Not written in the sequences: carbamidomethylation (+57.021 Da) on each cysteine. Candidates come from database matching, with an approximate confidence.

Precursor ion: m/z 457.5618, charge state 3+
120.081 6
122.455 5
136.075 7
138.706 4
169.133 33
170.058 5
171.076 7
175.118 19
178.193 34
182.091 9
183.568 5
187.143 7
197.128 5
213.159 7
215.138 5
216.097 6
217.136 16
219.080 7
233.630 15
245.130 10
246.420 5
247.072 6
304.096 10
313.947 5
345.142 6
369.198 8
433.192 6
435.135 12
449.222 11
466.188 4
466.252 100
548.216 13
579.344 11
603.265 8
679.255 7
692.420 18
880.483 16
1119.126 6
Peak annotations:
m/z 175.118: y1
m/z 369.198: y3
m/z 466.252: y4
m/z 233.630: y4++
m/z 579.344: y5
m/z 692.420: y6
m/z 880.483: y8
m/z 245.130: b2
m/z 548.216: b5
m/z 679.255: b6
m/z 449.222: y4-NH3
m/z 217.136: a2
m/z 219.080: int(MD-CO)
m/z 247.072: int(MD)
m/z 304.096: int(DMG)
m/z 433.192: int(MGML)
m/z 435.135: int(MDMG)
Proposed peptide: LMDMGMLLPGHR (confidence 0.99)
Elemental formula: C58H99N17O15S3
Explained intensity: 62%
Bonds covered: 8 of 11
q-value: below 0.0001
Observed mass: 1369.664 Da
Order not shown by the fragments: L1-M2, D3-M4, G10-H11

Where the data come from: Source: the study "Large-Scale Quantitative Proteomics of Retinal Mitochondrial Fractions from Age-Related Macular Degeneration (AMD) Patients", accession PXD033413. Biological source: Homo sapiens. The sample: material: retinal pigment epithelium, organelle-enriched fraction; clinical group: no AMD (Minnesota Grading System stage 1). Cleavage enzyme: trypsin. Mass spectrometer: Orbitrap Fusion Lumos.